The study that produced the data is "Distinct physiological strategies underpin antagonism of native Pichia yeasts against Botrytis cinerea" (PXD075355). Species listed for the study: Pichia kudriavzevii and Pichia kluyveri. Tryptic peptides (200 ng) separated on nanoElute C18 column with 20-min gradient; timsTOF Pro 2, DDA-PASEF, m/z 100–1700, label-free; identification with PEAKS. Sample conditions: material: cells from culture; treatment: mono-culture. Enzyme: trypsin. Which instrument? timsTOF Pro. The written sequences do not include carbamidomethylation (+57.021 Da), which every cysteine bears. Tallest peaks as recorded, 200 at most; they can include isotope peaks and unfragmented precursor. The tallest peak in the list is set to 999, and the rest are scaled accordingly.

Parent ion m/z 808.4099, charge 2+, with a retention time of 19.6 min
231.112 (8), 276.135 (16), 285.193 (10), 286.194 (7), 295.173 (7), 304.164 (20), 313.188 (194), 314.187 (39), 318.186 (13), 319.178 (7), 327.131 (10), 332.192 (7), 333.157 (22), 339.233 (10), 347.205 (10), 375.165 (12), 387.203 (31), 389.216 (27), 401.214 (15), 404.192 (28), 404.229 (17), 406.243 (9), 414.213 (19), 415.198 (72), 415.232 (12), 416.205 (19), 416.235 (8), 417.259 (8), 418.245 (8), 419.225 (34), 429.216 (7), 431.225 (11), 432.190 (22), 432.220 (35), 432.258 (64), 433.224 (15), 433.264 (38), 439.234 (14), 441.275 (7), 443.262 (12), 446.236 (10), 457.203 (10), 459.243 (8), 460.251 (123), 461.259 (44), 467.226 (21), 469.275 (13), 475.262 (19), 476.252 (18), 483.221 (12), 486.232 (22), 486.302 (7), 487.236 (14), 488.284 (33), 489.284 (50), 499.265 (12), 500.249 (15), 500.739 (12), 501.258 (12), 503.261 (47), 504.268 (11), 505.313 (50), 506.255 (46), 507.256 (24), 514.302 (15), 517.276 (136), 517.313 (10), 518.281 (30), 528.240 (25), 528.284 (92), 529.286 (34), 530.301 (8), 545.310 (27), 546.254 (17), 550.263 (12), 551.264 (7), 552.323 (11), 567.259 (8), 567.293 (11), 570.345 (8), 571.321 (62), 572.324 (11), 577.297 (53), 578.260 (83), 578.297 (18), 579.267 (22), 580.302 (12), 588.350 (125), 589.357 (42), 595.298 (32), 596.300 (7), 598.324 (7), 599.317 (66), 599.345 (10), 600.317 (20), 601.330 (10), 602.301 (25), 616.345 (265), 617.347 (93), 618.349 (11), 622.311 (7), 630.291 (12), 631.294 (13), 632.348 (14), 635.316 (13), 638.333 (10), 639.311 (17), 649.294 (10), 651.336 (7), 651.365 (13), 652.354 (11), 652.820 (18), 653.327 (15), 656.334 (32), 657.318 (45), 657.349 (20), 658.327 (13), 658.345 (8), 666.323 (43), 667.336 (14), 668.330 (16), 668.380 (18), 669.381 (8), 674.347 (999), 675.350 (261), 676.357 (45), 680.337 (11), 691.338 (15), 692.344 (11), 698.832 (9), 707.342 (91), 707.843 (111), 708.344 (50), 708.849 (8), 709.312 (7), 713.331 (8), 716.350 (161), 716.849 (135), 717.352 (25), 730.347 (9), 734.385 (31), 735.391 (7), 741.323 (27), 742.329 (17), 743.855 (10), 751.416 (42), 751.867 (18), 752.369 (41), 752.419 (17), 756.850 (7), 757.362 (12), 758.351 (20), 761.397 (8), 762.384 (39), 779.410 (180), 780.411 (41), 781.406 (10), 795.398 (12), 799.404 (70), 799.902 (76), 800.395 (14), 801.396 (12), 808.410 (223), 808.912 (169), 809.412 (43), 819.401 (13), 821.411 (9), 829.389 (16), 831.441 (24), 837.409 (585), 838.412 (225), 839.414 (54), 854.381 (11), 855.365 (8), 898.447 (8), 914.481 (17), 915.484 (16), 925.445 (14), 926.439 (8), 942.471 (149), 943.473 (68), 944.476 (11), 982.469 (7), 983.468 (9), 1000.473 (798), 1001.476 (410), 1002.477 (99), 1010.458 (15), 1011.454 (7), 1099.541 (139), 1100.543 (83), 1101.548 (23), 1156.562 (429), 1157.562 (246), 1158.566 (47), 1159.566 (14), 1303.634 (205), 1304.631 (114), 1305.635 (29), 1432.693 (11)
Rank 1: LAQFGVYYPASSNAK - secure, 99%
PTMs: none; Monoisotopic mass: 1614.8042 Da; Mass error: +0.6 ppm; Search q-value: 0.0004; From protein: glucan endo-1,3-beta-D-glucosidase (DAPK24_054980, A0AAV5RC76); Taxon: Pichia kluyveri; Neutral mass: 1614.805 Da
Marked peaks:
276.135,QF internal
285.193,a3+
295.173,b3-H2O+
304.164,FGV internal
313.188,b3+
327.131,YY internal
332.192,y3+
333.157,QFG internal
401.214,y4-H2O+
404.192,AQFG internal
419.225,y4+
432.258,a4+
433.264,a4+ iso1
457.203,PASSN internal
460.251,b4+
461.259,b4+ iso1
467.226,FGVY internal
483.221,GVYY internal
489.284,a5+
499.265,b5-H2O+
500.249,b5-NH3+
500.739,y9++
506.255,y5+
507.256,y5+ iso1
517.276,b5+
518.281,b5+ iso1
528.240,PASSNA internal
577.297,y6+
578.297,y6+ iso1
588.350,a6+
589.357,a6+ iso1
599.317,b6-NH3+
600.317,b6-NH3+ iso1
616.345,b6+
617.347,b6+ iso1
618.349,b6+ iso2
656.334,y7-H2O+
657.318,y7-NH3+
658.327,y7-NH3+ iso1
674.347,y7+
675.350,y7+ iso1
676.357,y7+ iso2
707.342,y13-H2O++
707.843,y13-H2O++ iso1
708.344,y13-H2O++ iso2
708.849,y13-H2O++ iso3
716.350,y13++
716.849,y13++ iso1
717.352,y13++ iso2
751.416,a7+
751.867,y14++
752.419,a7+ iso1
761.397,b7-H2O+
762.384,b7-NH3+
779.410,b7+
780.411,b7+ iso1
799.404,precursor-H2O++
799.902,precursor-NH3++
808.410,precursor++
808.912,precursor++ iso1
809.412,precursor++ iso2
819.401,y8-H2O+
837.409,y8+
838.412,y8+ iso1
839.414,y8+ iso2
914.481,a8+
915.484,a8+ iso1
925.445,b8-NH3+
942.471,b8+
943.473,b8+ iso1
944.476,b8+ iso2
982.469,y9-H2O+
983.468,y9-H2O+ iso1
1000.473,y9+
1001.476,y9+ iso1
1002.477,y9+ iso2
1099.541,y10+
1100.543,y10+ iso1
1101.548,y10+ iso2
1156.562,y11+
1157.562,y11+ iso1
1158.566,y11+ iso2
1159.566,y11+ iso3
1303.634,y12+
1304.631,y12+ iso1
1305.635,y12+ iso2